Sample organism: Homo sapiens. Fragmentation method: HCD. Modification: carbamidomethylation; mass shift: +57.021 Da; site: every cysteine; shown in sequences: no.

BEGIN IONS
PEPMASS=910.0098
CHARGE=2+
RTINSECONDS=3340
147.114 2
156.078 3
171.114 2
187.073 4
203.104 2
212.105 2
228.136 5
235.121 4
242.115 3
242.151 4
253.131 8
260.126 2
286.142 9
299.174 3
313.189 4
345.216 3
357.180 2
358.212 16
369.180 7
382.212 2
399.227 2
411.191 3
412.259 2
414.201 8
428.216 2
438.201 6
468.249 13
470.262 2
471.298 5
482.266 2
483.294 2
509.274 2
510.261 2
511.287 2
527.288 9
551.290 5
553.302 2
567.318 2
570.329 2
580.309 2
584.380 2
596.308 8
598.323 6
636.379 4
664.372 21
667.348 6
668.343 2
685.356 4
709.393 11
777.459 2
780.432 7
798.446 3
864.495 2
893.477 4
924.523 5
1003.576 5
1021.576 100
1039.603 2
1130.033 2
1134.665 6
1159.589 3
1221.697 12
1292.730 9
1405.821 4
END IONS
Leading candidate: DAVQLASLPPAGDILPNK 99%
Share of listed intensity explained: 69%
Bond coverage: 12 of 17
Protein match: Chymotrypsin-like elastase family member 3A (CELA3A, P09093)
Location: 137-154
Organism: Homo sapiens
Marked peaks: 147.114 is y1 | 171.114 is internal-AV | 187.073 is b2 | 212.105 is internal-PN | 228.136 is internal-VQ | 242.151 is internal-QL | 286.142 is b3 | 299.174 is internal-AVQ | 313.189 is internal-QLA | 357.180 is internal-AGDI | 358.212 is y3 | 399.227 is internal-GDIL | 412.259 is internal-AVQL | 414.201 is b4 | 438.201 is internal-PPAGD | 471.298 is y4 | 509.274 is b5-H2O | 510.261 is b5-NH3 | 511.287 is y10²⁺ | 527.288 is b5 | 551.290 is internal-PPAGDI | 567.318 is internal-PAGDIL | 570.329 is a6 | 580.309 is b6-H2O | 584.380 is y5 | 598.323 is b6 | 667.348 is b7-H2O | 685.356 is b7 | 780.432 is b8-H2O | 798.446 is b8 | 924.523 is y9 | 1003.576 is y10-H2O | 1021.576 is y10 | 1134.665 is y11 | 1221.697 is y12 | 1292.730 is y13 | 1405.821 is y14